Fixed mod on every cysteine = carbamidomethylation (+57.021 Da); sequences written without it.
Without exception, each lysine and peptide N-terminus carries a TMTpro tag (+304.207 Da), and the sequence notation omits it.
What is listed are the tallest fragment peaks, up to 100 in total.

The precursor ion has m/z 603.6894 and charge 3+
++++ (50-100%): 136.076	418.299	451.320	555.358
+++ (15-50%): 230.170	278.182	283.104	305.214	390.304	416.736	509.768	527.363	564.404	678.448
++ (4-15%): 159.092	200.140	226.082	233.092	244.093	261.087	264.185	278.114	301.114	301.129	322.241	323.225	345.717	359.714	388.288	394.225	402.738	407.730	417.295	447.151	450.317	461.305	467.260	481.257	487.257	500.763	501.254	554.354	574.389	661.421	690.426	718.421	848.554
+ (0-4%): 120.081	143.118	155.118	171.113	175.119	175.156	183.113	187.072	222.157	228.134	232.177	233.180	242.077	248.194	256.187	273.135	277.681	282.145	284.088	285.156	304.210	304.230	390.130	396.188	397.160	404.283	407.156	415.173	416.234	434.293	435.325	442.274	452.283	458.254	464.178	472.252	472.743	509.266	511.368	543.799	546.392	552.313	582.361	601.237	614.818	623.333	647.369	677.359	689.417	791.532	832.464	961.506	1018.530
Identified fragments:
ion	m/z
y1 +K	451.320
y2 +I	564.404
y3 +N	678.448
y4 +L	791.532
y5 +G	848.554
b1 +L	418.299
b2 +H	555.358
b2++	278.182
b3 +Y	718.421
b3++	359.714
b4 +N	832.464
b4++	416.736
b5 +E	961.506
b5++	481.257
b6 +G	1018.530
b6++	509.768
b8++ +LN	623.333
y1-NH3	434.293
y2-H2O	546.392
y3-NH3	661.421
b4-H2O++	407.730
b5-H2O++	472.252
b5-NH3++	472.743
b6-H2O++	500.763
b6-NH3++	501.254
b8-NH3++	614.818
a1	390.304
a2	527.363
a3	690.426
internal GL-CO	143.118
internal GL	171.113
internal EG	187.072
internal LN-CO	200.140
internal NE-H2O	226.082
internal LN	228.134
internal NE	244.093
internal HY-CO	273.135
internal YN	278.114
internal NEG-H2O	283.104
internal GLN	285.156
internal NEG	301.114
internal HY	301.129
internal YNE	407.156
internal HYN	415.173
internal YNEG	464.178
imm Y	136.076
tag ion	305.214
Interpretation: LHYNEGLNIK
Confidence: 0.99
Close rivals: none close
PTMs: only the fixed ones | Formula: C70[13C]14H135N17[15N]4O22 | Share of listed intensity explained: 80% | Cleavages seen: 9 of 9 | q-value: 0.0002 | Order taken from the database: none

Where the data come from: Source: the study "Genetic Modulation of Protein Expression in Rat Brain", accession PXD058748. The biological source of the sample is Rattus norvegicus. Experimental condition: material: whole brain. Protease used: trypsin. The mass spectrometer used was Orbitrap Fusion, with HCD as the fragmentation method.